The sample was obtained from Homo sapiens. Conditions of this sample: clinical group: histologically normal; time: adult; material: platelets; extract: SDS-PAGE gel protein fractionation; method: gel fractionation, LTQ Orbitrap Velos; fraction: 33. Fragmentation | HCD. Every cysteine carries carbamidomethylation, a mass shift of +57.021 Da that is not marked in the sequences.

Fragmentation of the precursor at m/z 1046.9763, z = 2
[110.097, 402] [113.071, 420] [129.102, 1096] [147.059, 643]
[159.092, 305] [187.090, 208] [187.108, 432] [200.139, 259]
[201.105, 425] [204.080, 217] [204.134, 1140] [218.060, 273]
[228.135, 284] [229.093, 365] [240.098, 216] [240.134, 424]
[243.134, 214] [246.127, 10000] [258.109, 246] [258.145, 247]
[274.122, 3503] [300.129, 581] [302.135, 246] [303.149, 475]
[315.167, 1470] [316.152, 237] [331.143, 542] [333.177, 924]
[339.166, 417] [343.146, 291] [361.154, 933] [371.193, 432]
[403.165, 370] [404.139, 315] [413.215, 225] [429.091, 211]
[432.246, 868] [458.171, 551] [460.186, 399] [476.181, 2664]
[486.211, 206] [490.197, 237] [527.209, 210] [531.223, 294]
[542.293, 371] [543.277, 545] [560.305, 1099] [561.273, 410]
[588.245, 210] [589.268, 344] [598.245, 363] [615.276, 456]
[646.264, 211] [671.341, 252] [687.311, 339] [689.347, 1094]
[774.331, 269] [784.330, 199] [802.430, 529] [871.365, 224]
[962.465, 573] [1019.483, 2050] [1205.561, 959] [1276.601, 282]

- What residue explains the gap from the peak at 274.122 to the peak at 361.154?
  Gap 87.032: serine (S), residue mass 87.032.

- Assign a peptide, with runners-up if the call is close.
  [Carbamyl]-MVSDINNAWGCLEQVEKG
Chance of being right: 0.99

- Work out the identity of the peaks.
  y2: 204.134
y3: 333.177
y4: 432.246
y5: 560.305
y6: 689.347
y7: 802.430
y8: 962.465
y9: 1019.483
y10: 1205.561
y11: 1276.601
b2: 274.122
b3: 361.154
b4: 476.181
b5: 589.268
y2-NH3: 187.108
y3-H2O: 315.167
y3-NH3: 316.152
y5-H2O: 542.293
y5-NH3: 543.277
y6-H2O: 671.341
y12-NH3++: 687.311
b3-H2O: 343.146
b4-H2O: 458.171
b8-NH3: 871.365
a1: 147.059
a2: 246.127
a5: 561.273
int. IN-CO: 200.139
int. GC: 218.060
int. IN: 228.135
int. NN: 229.093
int. EQ-H2O: 240.098
int. EK-H2O: 240.134
int. LE: 243.134
int. EQ: 258.109
int. EK: 258.145
int. NNA: 300.129
int. VSD: 302.135
int. GCL: 331.143
int. LEQ: 371.193
int. CLE: 403.165
int. WGC: 404.139
int. INNA: 413.215
int. GCLE: 460.186
int. NNAW: 486.211
int. CLEQ: 531.223
immonium W: 159.092

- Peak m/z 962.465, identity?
  What appears at m/z 962.465 is y8, namely the last 8 residues (CLEQVEKG), charge 1+.